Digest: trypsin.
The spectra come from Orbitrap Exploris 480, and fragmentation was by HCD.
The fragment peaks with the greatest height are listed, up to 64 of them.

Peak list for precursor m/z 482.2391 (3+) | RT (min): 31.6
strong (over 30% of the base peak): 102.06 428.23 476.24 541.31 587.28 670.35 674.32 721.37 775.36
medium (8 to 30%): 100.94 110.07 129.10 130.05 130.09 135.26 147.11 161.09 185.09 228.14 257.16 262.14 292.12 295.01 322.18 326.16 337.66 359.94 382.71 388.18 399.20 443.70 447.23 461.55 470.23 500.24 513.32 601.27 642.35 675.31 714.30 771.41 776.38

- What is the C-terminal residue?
  K, that is, lysine.

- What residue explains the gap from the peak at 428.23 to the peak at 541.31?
  A residue mass of 113.08, that of leucine or isoleucine (L/I), matches the observed gap of 113.08.

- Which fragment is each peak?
  147.11 y1 +K, 262.14 y2 +D, 399.20 y3 +H, 500.24 y4 +T, 587.28 y5 +S, 674.32 y6 +S, 337.66 y6++, 775.36 y7 +T, 388.18 y7++, 228.14 b2 +AR, 428.23 b4 +AE, 541.31 b5 +I, 670.35 b6 +E, 771.41 b7 +T, 129.10 y1-H2O, 130.09 y1-NH3, 443.70 y8-H2O++, 513.32 a5, 476.24 p-H2O+++, 102.06 immonium E, 110.07 immonium H

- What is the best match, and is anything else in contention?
  ARAEIETSSTHDK
Confidence in the match: 99%
Alternatives: none

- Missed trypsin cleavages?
  Yes, 1; the enzyme did not cut after R2.

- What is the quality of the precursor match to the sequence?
  The m/z calculates to 482.2391, so the error is +0.1 ppm.

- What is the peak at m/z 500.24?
  Ion: y4. m/z: 500.24. Corresponds to the last 4 residues (THDK), charge 1+.